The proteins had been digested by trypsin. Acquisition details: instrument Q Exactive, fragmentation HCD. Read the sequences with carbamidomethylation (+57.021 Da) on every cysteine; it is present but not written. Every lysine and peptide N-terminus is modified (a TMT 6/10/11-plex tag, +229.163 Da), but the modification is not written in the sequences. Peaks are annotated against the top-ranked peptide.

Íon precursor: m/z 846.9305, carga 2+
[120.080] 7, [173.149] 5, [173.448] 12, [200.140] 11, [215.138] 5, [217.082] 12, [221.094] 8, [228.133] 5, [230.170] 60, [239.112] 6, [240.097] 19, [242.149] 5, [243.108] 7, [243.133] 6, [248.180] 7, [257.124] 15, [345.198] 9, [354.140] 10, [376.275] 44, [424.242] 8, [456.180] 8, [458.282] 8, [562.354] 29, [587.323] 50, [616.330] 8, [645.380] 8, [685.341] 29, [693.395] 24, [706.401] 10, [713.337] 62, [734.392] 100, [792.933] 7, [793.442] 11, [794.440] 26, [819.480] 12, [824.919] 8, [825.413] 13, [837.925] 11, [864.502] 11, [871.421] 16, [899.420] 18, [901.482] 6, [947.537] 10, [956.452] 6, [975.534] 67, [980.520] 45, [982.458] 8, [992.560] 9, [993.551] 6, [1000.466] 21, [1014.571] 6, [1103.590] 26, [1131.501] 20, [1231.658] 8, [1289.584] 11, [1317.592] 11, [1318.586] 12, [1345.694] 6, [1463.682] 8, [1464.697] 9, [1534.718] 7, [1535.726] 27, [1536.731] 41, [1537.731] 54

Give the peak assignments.
345.198 → b1 +D
458.282 → b2 +L
587.323 → b3 +E
734.392 → b4 +F
975.534 → b6 +LQ
1103.590 → b7 +Q
1231.658 → b8 +Q
1345.694 → b9 +N
217.082 → y2-H2O
706.401 → a4
947.537 → a6
837.925 → precursor-H2O^2+
120.080 → imm. F
230.170 → whole tag

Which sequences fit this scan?
DLEFLQQQNIES
Estimated probability: 90%

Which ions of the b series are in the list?
b1, b2, b3, b4, b6, b7, b8 and b9.